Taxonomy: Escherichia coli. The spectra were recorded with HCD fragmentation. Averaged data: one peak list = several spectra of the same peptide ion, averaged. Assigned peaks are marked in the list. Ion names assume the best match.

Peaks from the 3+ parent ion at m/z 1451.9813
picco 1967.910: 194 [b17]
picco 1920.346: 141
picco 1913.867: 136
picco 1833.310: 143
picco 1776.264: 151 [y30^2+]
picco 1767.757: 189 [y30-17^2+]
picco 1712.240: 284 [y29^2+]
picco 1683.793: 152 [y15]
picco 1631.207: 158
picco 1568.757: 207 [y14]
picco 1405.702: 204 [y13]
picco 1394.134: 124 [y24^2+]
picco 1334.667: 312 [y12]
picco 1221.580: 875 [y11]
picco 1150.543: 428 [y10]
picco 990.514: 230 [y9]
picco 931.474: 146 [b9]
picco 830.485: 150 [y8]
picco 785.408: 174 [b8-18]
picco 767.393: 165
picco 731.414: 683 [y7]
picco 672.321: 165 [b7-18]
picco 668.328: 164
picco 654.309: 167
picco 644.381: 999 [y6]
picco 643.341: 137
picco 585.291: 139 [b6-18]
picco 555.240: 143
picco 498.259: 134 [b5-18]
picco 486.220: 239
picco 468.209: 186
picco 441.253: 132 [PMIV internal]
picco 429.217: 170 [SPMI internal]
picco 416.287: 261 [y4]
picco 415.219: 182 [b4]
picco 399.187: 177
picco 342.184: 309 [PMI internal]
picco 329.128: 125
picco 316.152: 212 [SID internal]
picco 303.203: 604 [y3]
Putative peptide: VSIDTSSLQYENDDLMRPDFN[+0.9840]NDDYAIAC[+57.0215]C[+57.0215]VSPMIVGK
ID confidence: low, 45%
Other contenders: VSIDTSSLQYENDDLMRPDFNN[+0.9840]DDYAIAC[+57.0215]C[+57.0215]VSPMIVGK - very low, 35%; VSIDTSSLQYEN[+0.9840]DDLMRPDFNNDDYAIAC[+57.0215]C[+57.0215]VSPMIVGK - very low, 10%
The site of the modification is ambiguous.
Species: Escherichia coli